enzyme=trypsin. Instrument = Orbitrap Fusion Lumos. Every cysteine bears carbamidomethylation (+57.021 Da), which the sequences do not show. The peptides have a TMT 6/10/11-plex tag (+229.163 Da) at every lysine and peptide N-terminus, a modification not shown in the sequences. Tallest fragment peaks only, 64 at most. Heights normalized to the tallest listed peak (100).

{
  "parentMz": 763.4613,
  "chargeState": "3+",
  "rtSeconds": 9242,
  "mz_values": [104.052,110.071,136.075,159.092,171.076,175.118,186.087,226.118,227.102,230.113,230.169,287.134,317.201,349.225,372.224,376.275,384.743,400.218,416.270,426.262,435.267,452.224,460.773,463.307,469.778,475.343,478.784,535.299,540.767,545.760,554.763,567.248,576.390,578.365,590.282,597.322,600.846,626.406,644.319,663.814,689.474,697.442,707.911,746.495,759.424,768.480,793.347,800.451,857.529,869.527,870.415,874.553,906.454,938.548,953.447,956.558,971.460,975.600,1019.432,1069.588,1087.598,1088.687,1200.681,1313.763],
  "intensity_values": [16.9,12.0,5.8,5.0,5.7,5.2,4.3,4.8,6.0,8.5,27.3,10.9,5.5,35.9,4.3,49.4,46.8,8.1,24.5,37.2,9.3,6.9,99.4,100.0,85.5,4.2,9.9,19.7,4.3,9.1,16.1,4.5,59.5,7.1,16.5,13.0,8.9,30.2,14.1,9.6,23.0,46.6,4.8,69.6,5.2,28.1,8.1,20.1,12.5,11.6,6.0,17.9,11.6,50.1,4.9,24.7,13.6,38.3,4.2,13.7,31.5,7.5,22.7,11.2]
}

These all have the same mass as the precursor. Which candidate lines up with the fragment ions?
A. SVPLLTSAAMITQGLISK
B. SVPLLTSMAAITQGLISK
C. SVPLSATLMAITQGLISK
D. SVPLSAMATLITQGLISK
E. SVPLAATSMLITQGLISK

Option E. b and y ions with a match: 13 for A, 13 for B, 13 for C, 14 for D and 18 for E.

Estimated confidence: 99%
Fragment annotation: 463.307 y2 | 746.495 y5 | 576.390 y3 | 938.548 b8-H2O | 376.275 y1 | 697.442 b5 | 975.600 y7 | 1087.598 b9 | 626.406 b4 | 768.480 b6 | 230.169 cleaved tag | 956.558 b8 | 416.270 b2 | 689.474 y4 | 1200.681 b10 | 874.553 y6 | 104.052 imm M | 1069.588 b9-H2O | 857.529 y6-NH3 | 869.527 b7 | 1313.763 b11 | 287.134 int. TQG | 230.113 int. TQ | 400.218 int. ITQG | 1088.687 y8 | 317.201 b1 | 186.087 int. QG